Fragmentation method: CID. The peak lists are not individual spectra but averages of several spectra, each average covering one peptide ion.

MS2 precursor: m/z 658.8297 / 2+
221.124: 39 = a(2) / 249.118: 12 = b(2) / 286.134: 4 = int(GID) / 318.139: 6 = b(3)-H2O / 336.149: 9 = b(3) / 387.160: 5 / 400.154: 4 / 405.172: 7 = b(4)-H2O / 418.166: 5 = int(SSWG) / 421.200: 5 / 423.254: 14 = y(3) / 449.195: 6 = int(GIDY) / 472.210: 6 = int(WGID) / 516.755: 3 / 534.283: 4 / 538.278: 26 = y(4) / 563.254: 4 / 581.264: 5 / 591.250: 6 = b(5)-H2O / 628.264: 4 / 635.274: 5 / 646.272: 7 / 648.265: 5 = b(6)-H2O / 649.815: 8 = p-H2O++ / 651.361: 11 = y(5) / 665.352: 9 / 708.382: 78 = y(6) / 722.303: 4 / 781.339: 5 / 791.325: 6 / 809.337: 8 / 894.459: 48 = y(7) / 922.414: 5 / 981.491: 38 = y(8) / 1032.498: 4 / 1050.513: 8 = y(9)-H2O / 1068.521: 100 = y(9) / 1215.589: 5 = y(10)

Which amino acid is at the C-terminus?
Lysine, i.e. K.

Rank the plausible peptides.
TFSSWGIDYLK
Estimated probability: 99%

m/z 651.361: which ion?
Assignment for m/z 651.361: y(5), i.e. the last 5 residues (IDYLK), charge 1+.